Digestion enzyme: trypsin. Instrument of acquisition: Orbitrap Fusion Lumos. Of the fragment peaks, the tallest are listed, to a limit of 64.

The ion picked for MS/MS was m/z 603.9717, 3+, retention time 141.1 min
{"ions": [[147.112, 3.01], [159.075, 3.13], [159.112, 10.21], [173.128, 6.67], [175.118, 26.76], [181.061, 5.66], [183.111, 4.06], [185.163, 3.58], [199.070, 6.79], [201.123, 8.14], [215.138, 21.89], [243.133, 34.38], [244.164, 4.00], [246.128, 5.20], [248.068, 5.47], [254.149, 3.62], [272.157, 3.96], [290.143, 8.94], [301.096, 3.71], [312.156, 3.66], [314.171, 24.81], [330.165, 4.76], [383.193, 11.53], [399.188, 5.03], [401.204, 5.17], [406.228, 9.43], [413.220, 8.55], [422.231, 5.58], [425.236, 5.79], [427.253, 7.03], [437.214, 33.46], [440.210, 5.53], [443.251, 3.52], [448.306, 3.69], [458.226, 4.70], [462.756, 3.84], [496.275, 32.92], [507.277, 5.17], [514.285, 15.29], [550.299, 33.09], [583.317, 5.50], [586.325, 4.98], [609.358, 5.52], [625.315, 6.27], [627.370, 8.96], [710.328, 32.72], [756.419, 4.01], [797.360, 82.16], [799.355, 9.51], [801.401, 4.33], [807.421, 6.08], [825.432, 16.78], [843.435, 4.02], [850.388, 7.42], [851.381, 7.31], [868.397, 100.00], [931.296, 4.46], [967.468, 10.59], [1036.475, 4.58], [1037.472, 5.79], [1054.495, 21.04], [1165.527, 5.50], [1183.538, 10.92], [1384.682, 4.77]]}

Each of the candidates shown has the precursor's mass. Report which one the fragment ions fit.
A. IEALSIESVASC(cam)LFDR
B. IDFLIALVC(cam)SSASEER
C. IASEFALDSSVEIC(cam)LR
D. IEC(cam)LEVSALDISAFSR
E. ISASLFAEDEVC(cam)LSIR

Choice A, IEALSIESVASC(cam)LFDR. Matched b and y ions: 18 for A, 1 for B, 3 for C, 3 for D and 3 for E.

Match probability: 0.99
Identified fragments:
868.40 y7
797.36 y6
243.13 b2
437.21 y3
550.30 y4
496.28 b5-H2O
710.33 y5
175.12 y1
314.17 b3
215.14 a2
1054.50 y9
825.43 b8-H2O
514.29 b5
1183.54 y10
967.47 y8
627.37 b6
290.14 y2
201.12 internal LS
850.39 y7-H2O
851.38 y7-NH3
427.25 b4
173.13 internal LS-CO
1037.47 y9-NH3
609.36 b6-H2O
1165.53 y10-H2O
248.07 internal SC(cam)
401.20 internal EALS
399.19 y6²⁺
330.17 internal SIE
1036.48 y9-H2O
183.11 internal LS-H2O
843.44 b8
756.42 b7
312.16 internal SIE-H2O
443.25 internal LSIE
159.08 internal AS